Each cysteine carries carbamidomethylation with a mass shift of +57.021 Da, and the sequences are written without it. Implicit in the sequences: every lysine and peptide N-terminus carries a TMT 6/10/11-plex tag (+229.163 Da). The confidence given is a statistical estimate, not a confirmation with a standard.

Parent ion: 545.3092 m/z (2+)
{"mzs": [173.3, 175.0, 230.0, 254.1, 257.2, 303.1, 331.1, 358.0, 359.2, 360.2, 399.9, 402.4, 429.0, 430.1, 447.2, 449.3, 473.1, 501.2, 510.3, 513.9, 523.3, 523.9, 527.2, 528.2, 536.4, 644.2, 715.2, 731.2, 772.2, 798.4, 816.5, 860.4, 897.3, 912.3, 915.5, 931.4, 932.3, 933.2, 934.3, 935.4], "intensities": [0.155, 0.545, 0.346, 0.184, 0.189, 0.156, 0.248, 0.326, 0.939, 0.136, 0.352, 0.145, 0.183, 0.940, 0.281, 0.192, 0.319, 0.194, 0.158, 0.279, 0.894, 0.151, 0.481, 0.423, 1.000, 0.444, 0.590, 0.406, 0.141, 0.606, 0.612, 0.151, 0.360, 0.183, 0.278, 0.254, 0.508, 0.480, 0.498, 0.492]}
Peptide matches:
* EADVATVR, very high
Formula: C43[13C]4H81N12[15N]O16; Monoisotopic mass: 1088.6029 Da; Cleavages seen: 6 of 7; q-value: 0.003; Precursor neutral mass: 1088.604 Da; Order taken from the database: D3-V4
Peak labels:
ion	m/z
y1 +R	175.0
y7	731.2
b1 +E	359.2
b2 +A	430.1
b4 +DV	644.2
b5 +A	715.2
b6 +T	816.5
b7 +V	915.5
y2-NH3	257.2
b3-H2O	527.2
a1	331.1
precursor-H2O^2	536.4
b1 isotope	360.2

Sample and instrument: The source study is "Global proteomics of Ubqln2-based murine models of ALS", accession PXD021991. The study covers Homo sapiens and Mus musculus. Sample details: material: hippocampus; tmt channels: Ubqln2 knockout and wild type littermates mixed; method: TMT10-plex SPS-MS3, Orbitrap Fusion; fraction: 5. The proteins underwent trypsin digestion. Ions fragmented via CID. Fragment m/z values are accurate only to about 0.5.